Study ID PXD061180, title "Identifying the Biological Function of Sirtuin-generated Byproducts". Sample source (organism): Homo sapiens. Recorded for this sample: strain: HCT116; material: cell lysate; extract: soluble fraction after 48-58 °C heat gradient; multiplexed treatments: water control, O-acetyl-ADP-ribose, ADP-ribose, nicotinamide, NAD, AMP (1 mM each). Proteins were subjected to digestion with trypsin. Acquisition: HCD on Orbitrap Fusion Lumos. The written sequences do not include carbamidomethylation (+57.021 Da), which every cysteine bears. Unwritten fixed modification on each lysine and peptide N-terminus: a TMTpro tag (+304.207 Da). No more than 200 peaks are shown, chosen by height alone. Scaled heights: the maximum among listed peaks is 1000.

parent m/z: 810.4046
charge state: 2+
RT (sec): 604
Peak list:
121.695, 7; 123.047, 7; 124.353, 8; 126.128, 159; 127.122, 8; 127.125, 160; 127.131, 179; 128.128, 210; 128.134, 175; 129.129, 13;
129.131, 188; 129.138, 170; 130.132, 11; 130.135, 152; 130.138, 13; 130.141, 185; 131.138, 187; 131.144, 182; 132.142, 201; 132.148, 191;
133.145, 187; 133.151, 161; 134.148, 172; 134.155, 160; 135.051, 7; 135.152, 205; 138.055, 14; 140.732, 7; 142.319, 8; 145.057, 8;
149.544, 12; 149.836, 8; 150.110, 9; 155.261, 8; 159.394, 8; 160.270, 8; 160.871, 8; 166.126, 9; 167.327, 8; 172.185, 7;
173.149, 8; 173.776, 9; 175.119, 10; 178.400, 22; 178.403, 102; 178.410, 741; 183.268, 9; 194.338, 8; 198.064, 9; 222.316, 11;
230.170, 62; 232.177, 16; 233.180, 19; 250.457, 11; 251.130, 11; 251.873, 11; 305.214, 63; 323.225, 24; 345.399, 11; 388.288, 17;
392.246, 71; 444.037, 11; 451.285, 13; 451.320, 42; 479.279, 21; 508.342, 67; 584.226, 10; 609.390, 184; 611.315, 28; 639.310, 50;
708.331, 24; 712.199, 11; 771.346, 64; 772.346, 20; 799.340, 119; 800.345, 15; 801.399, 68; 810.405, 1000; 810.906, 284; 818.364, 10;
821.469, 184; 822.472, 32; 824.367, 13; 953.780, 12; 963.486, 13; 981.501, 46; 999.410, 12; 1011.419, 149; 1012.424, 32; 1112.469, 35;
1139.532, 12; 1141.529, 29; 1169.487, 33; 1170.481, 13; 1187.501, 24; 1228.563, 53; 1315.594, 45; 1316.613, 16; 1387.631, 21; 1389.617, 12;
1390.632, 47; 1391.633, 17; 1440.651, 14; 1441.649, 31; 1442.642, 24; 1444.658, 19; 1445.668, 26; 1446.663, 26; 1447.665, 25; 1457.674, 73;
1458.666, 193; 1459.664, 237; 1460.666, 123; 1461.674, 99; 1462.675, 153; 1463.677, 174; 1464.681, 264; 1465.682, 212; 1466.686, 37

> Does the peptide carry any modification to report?
No, nothing to report.

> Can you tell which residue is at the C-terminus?
Lysine, K.

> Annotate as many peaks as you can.
451.320 -> y_1 | 508.342 -> y_2 | 609.390 -> y_3 | 821.469 -> y_5 | 981.501 -> y_6 | 1141.529 -> y_7 | 1228.563 -> y_8 | 392.246 -> b_1 | 479.279 -> b_2 | 639.310 -> b_3 | 799.340 -> b_4 | 1011.419 -> b_6 | 1112.469 -> b_7 | 1169.487 -> b_8 | 963.486 -> y_6-H2O | 451.285 -> a_2 | 611.315 -> a_3 | 771.346 -> a_4 | 801.399 -> p-H2O^2+ | 810.405 -> p^2+ | 305.214 -> tag ion | 126.128 -> reporter ion | 127.122 -> reporter ion | 127.125 -> reporter ion | 127.131 -> reporter ion | 128.128 -> reporter ion | 128.134 -> reporter ion | 129.129 -> reporter ion | 129.131 -> reporter ion | 129.138 -> reporter ion | 130.132 -> reporter ion | 130.135 -> reporter ion | 130.138 -> reporter ion | 130.141 -> reporter ion | 131.138 -> reporter ion | 131.144 -> reporter ion | 132.142 -> reporter ion | 132.148 -> reporter ion | 133.145 -> reporter ion | 133.151 -> reporter ion | 134.148 -> reporter ion | 134.155 -> reporter ion | 135.152 -> reporter ion | 772.346 -> a_4 isotope | 800.345 -> b_4 isotope | 810.906 -> p^2+ isotope | 822.472 -> y_5 isotope | 1012.424 -> b_6 isotope | 1170.481 -> b_8 isotope

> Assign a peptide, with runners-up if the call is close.
* SSCCPDTGK 99%

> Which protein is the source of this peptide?
2-(3-amino-3-carboxypropyl)histidine synthase subunit 2 (DPH2, Q9BQC3), residues 248 to 256.